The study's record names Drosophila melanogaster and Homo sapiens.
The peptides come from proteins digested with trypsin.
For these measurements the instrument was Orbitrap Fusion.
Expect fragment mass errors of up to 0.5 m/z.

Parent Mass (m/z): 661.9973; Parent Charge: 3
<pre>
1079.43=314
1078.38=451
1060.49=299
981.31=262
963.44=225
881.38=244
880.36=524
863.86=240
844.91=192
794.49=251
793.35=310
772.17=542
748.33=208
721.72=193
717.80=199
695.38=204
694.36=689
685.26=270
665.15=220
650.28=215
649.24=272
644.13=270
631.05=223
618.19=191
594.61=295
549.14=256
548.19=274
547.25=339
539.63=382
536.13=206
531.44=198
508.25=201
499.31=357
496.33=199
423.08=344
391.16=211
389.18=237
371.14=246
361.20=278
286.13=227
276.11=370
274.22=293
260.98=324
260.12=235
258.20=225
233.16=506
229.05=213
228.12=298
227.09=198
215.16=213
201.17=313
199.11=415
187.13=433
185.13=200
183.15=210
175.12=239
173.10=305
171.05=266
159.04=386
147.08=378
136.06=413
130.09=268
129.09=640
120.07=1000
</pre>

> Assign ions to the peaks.
y1 +K (147.08) | y2 +L (260.12) | y3 +T (361.20) | y5 +GE (547.25) | y5^2 (274.22) | y6 +F (694.36) | y7 +V (793.35) | y8 +S (880.36) | y9 +T (981.31) | y10 +P (1078.38) | y10^2 (539.63) | b3 +IDC(cam) (389.18) | b4 +F (536.13) | b5 +L (649.24) | b13^2 (748.33) | y1-H2O (129.09) | y9-H2O (963.44) | y10-H2O (1060.49) | b3-H2O (371.14) | a2 (201.17) | imm F (120.07) | y6 M+1 (695.38) | y8 M+1 (881.38) | y10 M+1 (1079.43)

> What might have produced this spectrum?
{"IDC(cam)FLEQPTSVFGETLK": 0.99}

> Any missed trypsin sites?
No site was missed.